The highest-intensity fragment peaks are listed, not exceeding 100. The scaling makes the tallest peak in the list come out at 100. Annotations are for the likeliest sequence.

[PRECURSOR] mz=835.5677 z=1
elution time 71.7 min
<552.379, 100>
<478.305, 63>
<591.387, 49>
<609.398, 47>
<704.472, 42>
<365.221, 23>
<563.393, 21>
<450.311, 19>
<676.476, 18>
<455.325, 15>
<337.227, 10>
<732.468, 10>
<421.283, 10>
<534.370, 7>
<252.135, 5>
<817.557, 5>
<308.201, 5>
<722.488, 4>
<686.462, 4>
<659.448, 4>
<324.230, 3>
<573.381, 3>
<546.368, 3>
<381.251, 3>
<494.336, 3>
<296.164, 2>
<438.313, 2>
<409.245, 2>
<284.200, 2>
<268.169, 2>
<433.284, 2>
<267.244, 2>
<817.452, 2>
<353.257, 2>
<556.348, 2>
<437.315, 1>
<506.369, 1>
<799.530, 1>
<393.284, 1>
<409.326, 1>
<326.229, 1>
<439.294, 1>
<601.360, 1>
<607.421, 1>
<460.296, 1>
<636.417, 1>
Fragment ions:
455.325 y4
552.379 y5 +P
609.398 y6 +G
722.488 y7 +I
284.200 b3 +LIG
381.251 b4 +P
478.305 b5 +P
591.387 b6 +L
704.472 b7 +L
437.315 y4-H2O
460.296 b5-H2O
573.381 b6-H2O
686.462 b7-H2O
353.257 a4
450.311 a5
563.393 a6
676.476 a7
817.557 p-H2O
252.135 int. GPP
268.169 int. IGP
308.201 int. PPL
324.230 int. PLL
365.221 int. IGPP
421.283 int. PPLL
Hits:
1. LIGPPLLI (0.98)
Modified residues: none
Chemical formula: C42H74N8O9
Calculated mass: 834.5579 Da
Error: +3.0 ppm
Share of listed intensity explained: 88%
Cleavages seen: 7 of 7
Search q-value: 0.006
Protein: Acyl-CoA 6-desaturase (FADS2, O95864)
Location: 268-275
Organism: Homo sapiens
Precursor neutral mass: 834.560 Da

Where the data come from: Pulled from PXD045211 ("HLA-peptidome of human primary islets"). The sample derives from Homo sapiens. The sample: material: pancreatic islets; clinical group: non-diabetic donor; treatment: none (untreated); extract: HLA class I-bound peptides (W6/32 immunoprecipitation). There was no protease digestion in this experiment. Spectrometer: timsTOF SCP.